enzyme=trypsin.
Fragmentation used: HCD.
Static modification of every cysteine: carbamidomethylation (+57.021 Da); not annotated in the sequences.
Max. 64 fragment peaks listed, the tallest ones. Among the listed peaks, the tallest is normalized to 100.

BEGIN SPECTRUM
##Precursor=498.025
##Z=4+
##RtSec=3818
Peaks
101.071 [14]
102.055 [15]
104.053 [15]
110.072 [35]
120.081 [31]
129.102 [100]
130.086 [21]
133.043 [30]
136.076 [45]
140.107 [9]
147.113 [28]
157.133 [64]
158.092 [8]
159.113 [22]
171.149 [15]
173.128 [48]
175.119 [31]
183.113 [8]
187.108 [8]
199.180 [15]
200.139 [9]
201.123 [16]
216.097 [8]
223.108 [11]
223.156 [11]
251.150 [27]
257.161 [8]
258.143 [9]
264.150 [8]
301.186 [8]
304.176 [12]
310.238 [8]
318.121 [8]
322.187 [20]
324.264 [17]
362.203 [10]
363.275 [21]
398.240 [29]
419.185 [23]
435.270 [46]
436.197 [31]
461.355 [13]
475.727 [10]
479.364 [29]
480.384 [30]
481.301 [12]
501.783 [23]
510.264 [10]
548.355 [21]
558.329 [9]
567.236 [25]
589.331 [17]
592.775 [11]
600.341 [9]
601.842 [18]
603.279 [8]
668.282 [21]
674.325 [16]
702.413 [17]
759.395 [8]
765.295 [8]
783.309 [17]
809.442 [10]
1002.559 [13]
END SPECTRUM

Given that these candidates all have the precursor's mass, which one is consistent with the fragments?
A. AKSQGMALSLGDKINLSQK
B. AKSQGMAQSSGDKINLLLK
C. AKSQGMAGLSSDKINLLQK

Option A. Tally of matched b and y ions: 10 for A, 3 for B and 3 for C.

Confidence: almost certain, 99%
Interpreted peaks:
mz,ion
147.113,y(1)
362.203,y(3)
589.331,y(5)
702.413,y(6)
1002.559,y(9)
501.783,y(9) 2+
558.329,y(10) 2+
601.842,y(11) 2+
200.139,b(2)
674.325,b(7)
129.102,y(1)-H2O
130.086,y(1)-NH3
257.161,y(2)-H2O
258.143,y(2)-NH3
183.113,b(2)-NH3
101.071,imm. Q
104.053,imm. M
Apparently also in the isolation window: HLALLCDTMTCR, 3+, precursor 497.57. Ions: y(1) 175.119, b(2) 251.150, b(3) 322.187, b(4) 435.270, y(3) 436.197, b(5) 548.355, y(4) 567.236, y(5) 668.282, y(6) 783.309